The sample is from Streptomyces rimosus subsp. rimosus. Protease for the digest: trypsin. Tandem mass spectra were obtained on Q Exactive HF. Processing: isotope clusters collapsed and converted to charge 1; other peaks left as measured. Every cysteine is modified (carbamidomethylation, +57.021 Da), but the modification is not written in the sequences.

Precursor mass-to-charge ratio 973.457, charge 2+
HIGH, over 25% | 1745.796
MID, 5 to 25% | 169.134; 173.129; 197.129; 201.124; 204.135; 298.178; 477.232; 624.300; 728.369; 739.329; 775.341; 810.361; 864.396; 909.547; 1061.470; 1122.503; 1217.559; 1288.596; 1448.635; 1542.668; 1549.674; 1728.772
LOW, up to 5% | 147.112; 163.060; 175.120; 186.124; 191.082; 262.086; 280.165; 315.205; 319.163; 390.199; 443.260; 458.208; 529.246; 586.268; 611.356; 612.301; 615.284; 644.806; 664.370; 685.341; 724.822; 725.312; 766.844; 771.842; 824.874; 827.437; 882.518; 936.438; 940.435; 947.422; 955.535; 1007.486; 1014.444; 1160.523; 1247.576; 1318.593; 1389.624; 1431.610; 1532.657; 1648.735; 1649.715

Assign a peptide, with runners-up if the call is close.
1. TVPVTCAGVNHADFSADGK (99%)

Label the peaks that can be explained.
ion	m/z
y17	1745.796
y15^2	775.341
a2	173.129
y15	1549.674
y12	1217.559
y10	1061.470
internal VP-28	169.134
y2	204.135
b3	298.178
y8	810.361
y13	1288.596
internal VP	197.129
y17-17	1728.772
y7	739.329
y6	624.300
y5	477.232
b2	201.124
y14	1448.635
y17-18^2	864.396
y3	319.163
y9	947.422
y11	1160.523
y4	390.199
y14^2	724.822
internal PVTC	458.208
y1	147.112
y16^2	824.874
internal PVTCAG	586.268
b3-18	280.165
internal PVTCA	529.246
y16	1648.735
y15-17	1532.657
y14-17	1431.610
y13^2	644.806
internal TC	262.086
y2-18	186.124

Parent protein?
Lactonase, 7-bladed beta-propeller (SRIMR7_34160, A0ABY3ZA52), residues 199 to 217.

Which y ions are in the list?
y1, y2, y3, y4, y5, y6, y7, y8, y9, y10, y11, y12, y13, y14, y15, y16 and y17.